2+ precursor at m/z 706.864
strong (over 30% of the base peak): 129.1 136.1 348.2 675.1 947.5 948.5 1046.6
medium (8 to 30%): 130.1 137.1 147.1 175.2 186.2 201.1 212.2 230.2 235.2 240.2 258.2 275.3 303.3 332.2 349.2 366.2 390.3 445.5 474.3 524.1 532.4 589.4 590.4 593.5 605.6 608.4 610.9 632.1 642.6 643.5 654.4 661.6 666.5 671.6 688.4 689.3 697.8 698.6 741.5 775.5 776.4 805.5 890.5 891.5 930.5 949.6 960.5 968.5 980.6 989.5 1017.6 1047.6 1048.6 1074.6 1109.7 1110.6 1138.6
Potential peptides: {"M(ox)RETAEAYLGKK": "99%"}
Intensity explained: 26%
Bond coverage: 7 of 11
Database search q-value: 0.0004
From protein: Heat shock protein 70 (A0A913Y9W6)
Residues: 127-138
Measured neutral mass: 1411.713 Da
Assigned peaks: 136.1 = immonium Y; 129.1 = y1-H2O; 147.1 = y1; 697.8 = p-H2O++; 1109.7 = y10; 968.5 = b8; 258.2 = y2-NH3; 332.2 = y3; 608.4 = y5; 445.5 = y4; 980.6 = y9; 275.3 = y2; 1110.6 = y10 13C; 1138.6 = b10; 805.5 = b7

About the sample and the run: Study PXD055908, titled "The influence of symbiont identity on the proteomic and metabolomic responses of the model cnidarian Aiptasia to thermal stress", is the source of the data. Sample from Exaiptasia diaphana. Conditions of this sample: material: host tissue fraction (symbionts removed). Protein digestion was performed with trypsin. MS2 spectra: HCD, acquired on Orbitrap Fusion Lumos. Fragment tolerance: 0.5 m/z.